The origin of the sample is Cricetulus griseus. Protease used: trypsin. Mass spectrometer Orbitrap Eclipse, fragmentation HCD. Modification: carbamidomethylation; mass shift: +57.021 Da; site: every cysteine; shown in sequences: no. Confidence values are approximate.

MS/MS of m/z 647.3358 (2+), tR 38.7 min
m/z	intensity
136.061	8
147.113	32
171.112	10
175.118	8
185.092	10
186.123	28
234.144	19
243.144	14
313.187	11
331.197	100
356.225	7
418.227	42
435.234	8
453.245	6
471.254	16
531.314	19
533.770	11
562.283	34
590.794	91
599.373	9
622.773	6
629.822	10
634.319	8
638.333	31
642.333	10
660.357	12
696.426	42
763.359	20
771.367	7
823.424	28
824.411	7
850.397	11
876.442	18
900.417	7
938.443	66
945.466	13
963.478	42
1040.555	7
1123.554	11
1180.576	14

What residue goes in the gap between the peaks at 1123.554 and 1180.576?
For a gap of 57.022, the match is glycine (G), with residue mass 57.021.

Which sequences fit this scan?
1. LGGKDYELSPSK 99%

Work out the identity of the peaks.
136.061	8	?
147.113	32	y_1
171.112	10	b_2
175.118	8	?
185.092	10	internal SP
186.123	28	internal GK
234.144	19	y_2
243.144	14	internal GGK
313.187	11	y_3-H2O
331.197	100	y_3
356.225	7	b_4
418.227	42	y_4
435.234	8	?
453.245	6	b_5-H2O
471.254	16	b_5
531.314	19	y_5
533.770	11	y_9 2+
562.283	34	y_10 2+
590.794	91	y_11 2+
599.373	9	?
622.773	6	?
629.822	10	?
634.319	8	b_6
638.333	31	p-H2O 2+
642.333	10	?
660.357	12	y_6
696.426	42	?
763.359	20	b_7
771.367	7	?
823.424	28	y_7
824.411	7	?
850.397	11	?
876.442	18	b_8
900.417	7	?
938.443	66	y_8
945.466	13	b_9-H2O
963.478	42	b_9
1040.555	7	?
1123.554	11	y_10
1180.576	14	y_11
Another precursor seems to contribute: RKNQDEESQEPPELLK (3+), giving y_5 599.373, b_5 642.333, y_6 696.426, b_6 771.367, b_7 900.417, y_9 1040.555